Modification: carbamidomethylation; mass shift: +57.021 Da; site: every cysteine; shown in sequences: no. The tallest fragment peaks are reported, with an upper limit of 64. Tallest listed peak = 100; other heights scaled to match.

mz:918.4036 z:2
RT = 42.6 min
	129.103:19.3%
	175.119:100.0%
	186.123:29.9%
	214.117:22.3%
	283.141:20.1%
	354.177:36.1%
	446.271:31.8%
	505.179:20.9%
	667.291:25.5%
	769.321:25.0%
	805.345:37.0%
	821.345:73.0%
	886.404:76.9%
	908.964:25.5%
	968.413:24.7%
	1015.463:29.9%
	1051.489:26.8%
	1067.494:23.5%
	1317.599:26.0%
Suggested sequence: NVSAMHEVFPM[+15.9949]GTEDR
How sure: very likely
Formula: C76H118N22O27S2 | Calculated monoisotopic mass: 1834.7978 Da | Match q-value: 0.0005 | Neutral mass: 1834.793 Da | Order taken from the database: N1-V2, S3-M5, H6-E7, P10-D15
Interpreted peaks: [(175.119, "y1"), (186.123, "a2"), (214.117, "b2"), (283.141, "b3-H2O"), (354.177, "b4-H2O"), (667.291, "y11++"), (769.321, "b7"), (821.345, "y7"), (886.404, "precursor-CH4SO++"), (968.413, "y8"), (1015.463, "b9"), (1067.494, "y9")]

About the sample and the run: The sample originates from Myxococcus xanthus DK 1622. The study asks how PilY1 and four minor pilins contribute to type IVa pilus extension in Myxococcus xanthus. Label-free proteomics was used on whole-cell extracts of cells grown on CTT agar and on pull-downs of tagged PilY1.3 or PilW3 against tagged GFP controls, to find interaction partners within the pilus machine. Sample conditions: strain: DK1622 derivative. The peptides result from digestion with trypsin. Spectrometer: Q Exactive.